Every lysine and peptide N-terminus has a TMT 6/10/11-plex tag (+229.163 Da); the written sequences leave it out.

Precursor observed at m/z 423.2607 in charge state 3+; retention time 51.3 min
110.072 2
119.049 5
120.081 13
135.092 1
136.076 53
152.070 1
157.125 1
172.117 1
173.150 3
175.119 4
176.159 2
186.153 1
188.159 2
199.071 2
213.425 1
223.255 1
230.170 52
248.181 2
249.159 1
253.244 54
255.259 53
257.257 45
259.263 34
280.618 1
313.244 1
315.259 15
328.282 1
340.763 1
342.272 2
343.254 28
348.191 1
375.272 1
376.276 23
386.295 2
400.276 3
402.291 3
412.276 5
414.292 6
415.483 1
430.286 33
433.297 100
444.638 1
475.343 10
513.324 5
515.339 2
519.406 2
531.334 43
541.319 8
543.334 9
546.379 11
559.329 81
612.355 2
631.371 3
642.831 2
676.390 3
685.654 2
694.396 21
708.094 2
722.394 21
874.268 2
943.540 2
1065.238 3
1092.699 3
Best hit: LSEYIGK [very high]
Modified residues: only the fixed ones
Molecular formula: C53[13C]8H100N10[15N]2O16
Bonds covered: 6 of 6
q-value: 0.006
Precursor neutral mass: 1266.760 Da
Order not fixed by the main ion series: none
Assignments:
110.072 2 ?
119.049 5 ?
120.081 13 ?
135.092 1 ?
136.076 53 imm(Y)
152.070 1 ?
157.125 1 ?
172.117 1 ?
173.150 3 ?
175.119 4 ?
176.159 2 ?
186.153 1 ?
188.159 2 ?
199.071 2 ?
213.425 1 ?
223.255 1 ?
230.170 52 tag ion
248.181 2 ?
249.159 1 ?
253.244 54 ?
255.259 53 ?
257.257 45 ?
259.263 34 ?
280.618 1 ?
313.244 1 ?
315.259 15 a1
328.282 1 ?
340.763 1 ?
342.272 2 ?
343.254 28 b1
348.191 1 ?
375.272 1 ?
376.276 23 y1
386.295 2 ?
400.276 3 ?
402.291 3 a2
412.276 5 b2-18
414.292 6 ?
415.483 1 ?
430.286 33 b2
433.297 100 y2
444.638 1 ?
475.343 10 ?
513.324 5 ?
515.339 2 ?
519.406 2 ?
531.334 43 a3
541.319 8 b3-18
543.334 9 ?
546.379 11 y3
559.329 81 b3
612.355 2 ?
631.371 3 ?
642.831 2 ?
676.390 3 ?
685.654 2 ?
694.396 21 a4
708.094 2 ?
722.394 21 b4
874.268 2 ?
943.540 2 ?
1065.238 3 ?
1092.699 3 ?

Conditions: The sample analysed here came from Lathyrus oleraceus subsp. oleraceus. Sample details: material: seed protein isolate. The digesting enzyme was trypsin. Recorded on Q Exactive.